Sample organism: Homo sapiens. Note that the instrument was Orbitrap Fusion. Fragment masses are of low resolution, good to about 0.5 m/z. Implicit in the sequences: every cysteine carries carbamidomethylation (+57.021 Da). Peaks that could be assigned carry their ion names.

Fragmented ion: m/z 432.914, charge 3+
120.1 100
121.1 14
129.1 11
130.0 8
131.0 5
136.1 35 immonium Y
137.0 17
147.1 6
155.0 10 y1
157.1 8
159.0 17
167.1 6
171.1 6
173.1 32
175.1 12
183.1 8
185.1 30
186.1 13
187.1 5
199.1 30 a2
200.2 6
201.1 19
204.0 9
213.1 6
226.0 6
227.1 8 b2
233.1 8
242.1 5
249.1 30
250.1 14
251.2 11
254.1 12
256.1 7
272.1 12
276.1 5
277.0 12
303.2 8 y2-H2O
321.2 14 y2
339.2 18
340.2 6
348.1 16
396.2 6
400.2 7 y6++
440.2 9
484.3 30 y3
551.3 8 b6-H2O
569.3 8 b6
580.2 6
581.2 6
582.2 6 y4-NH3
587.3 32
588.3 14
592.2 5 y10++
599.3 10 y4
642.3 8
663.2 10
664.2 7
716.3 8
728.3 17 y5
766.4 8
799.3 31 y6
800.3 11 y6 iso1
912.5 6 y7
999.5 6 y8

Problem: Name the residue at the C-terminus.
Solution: Lysine [K].

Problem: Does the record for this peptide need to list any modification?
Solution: The answer is yes: a heavy SILAC label on R10 and a heavy SILAC label on K11.

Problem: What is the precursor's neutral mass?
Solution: 1295.720 Da, i.e. (m/z − 1.00728) × 3.

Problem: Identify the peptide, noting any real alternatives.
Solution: LLASIAEDYR[+10.0083]K[+8.0142], secure

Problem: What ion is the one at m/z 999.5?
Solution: m/z 999.5 = y8; the last 8 residues (SIAEDYRK), charge 1+.

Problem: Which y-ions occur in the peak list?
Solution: y1, y2, y3, y4, y5, y6, y7, y8 and y10.

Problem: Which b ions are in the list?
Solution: b2 and b6.